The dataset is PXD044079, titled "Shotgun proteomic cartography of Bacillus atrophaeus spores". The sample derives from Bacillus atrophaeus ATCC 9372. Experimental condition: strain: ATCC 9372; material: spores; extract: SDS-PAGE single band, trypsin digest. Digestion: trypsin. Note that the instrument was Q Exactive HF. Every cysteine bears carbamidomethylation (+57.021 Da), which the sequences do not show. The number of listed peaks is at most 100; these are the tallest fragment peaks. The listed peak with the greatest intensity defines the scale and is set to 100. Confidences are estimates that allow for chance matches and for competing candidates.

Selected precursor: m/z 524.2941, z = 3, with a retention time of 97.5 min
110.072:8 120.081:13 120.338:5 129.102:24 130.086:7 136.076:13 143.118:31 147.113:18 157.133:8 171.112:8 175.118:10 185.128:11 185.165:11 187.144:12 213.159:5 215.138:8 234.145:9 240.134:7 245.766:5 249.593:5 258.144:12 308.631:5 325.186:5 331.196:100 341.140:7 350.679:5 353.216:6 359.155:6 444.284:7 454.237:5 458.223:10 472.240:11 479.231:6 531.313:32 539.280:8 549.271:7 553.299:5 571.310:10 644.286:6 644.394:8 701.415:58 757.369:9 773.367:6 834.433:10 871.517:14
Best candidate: IAESAVEGIGLSIPSK, probability 99%
Modified residues: none
Chemical formula: C69H119N17O24
Precursor neutral mass: 1569.860 Da
Residues the ladder does not order: I1-A2, E3-A5
Labelled peaks: 129.102 (y1-H2O); 130.086 (y1-NH3); 143.118 (AV-CO internal); 147.113 (y1); 157.133 (a2); 171.112 (AV internal); 185.128 (b2); 234.145 (y2); 240.134 (SAV-H2O internal); 258.144 (SAV internal); 331.196 (y3); 359.155 (AESA internal); 444.284 (y4); 454.237 (b5-H2O); 472.240 (b5); 531.313 (y5); 553.299 (b6-H2O); 571.310 (b6); 644.394 (y6); 701.415 (y7); 757.369 (b8); 871.517 (y9)